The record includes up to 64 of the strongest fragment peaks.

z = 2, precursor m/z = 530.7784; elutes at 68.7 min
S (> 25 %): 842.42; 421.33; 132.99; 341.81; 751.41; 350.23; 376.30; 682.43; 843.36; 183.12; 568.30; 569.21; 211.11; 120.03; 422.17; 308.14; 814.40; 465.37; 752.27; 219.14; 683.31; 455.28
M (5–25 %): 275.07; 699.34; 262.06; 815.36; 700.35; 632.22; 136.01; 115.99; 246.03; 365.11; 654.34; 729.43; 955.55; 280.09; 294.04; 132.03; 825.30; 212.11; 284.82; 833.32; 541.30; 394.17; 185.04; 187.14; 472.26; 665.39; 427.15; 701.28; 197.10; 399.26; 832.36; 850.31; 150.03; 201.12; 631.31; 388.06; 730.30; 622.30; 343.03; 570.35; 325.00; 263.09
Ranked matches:
1. LPPLFNC[+57.0215]LS	high, 98%
Mods: carbamidomethylation on C7; Mass error: -0.1 ppm; Intensity explained: 38%; Bond coverage: 7 of 8; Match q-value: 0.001; Source protein: U3 small nucleolar RNA-associated protein 10 (UTP10, P42945); Protein positions: 157-165; Protein's organism: Saccharomyces cerevisiae; Peptide ends: one end was not made by the enzyme
Annotated peaks: 120.03 imm F, 183.12 a2, 201.12 y2-H2O, 211.11 b2, 219.14 y2, 308.14 b3, 421.33 b4, 568.30 b5, 622.30 y5-H2O, 665.39 b6-NH3, 682.43 b6, 683.31 b6 iso1, 825.30 b7-NH3, 832.36 y7-H2O, 842.42 b7, 843.36 b7 iso1, 850.31 y7, 955.55 b8

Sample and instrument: The origin of the sample is Saccharomyces cerevisiae. Sample conditions: material: chromatin fraction. The proteins had been digested by trypsin. Mass spectrometer: Orbitrap Fusion. Fragmentation method: HCD. Fragment tolerance: 0.5 m/z.